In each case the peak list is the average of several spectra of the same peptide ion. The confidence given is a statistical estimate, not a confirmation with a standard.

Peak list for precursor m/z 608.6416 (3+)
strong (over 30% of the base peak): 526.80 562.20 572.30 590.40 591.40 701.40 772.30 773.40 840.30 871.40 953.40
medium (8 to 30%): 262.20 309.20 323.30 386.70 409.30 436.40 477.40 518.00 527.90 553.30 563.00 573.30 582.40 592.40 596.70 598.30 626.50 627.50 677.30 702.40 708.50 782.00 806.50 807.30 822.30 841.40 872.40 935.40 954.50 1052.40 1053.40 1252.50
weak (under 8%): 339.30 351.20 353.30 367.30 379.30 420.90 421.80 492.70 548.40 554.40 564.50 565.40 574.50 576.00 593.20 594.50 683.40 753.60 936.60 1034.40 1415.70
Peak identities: y2 +DK at 262.20 | y3 +F at 409.30 | y4 +Y at 572.30 | y5 +E at 701.40 | y5++ at 351.20 | y6 +A at 772.30 | y6++ at 386.70 | y7 +V at 871.40 | y7++ at 436.40 | y8++ +L at 492.70 | y13++ at 806.50 | b5 at 548.40 | b6 +E at 677.30 | b6++ at 339.30 | b7 +Y at 840.30 | b7++ at 420.90 | b8 +L at 953.40 | b8++ at 477.40 | b9 +V at 1052.40 | b9++ at 526.80 | b10++ +A at 562.20 | b11 +E at 1252.50 | b12 +Y at 1415.70 | b12++ at 708.50 | b13++ +F at 782.00 | y5-H2O at 683.40 | b7-H2O at 822.30 | b8-H2O at 935.40 | b9-H2O at 1034.40 | b9-H2O++ at 518.00 | b10-H2O++ at 553.30 | y4 13C at 573.30 | y5 13C at 702.40 | y6 13C at 773.40 | b7 13C at 841.40 | y7 13C at 872.40 | b8-H2O 13C at 936.60 | b8 13C at 954.50 | b9 13C at 1053.40
Suggested sequence: IVTSFEYLVAEYFDK
Confidence: confident, 99%
PTMs: none
Formula: C88H126N16O26
Share of listed intensity explained: 73%
Protein match: ATP phosphoribosyltransferase (his1, P40373)
Position in protein: 128-142
Residues the ladder does not order: I1-V2, T3-F5, D14-K15

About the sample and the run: Biological source: Schizosaccharomyces pombe. Note that fragmentation was by CID. The fragment scans are low resolution (about ±0.5 m/z).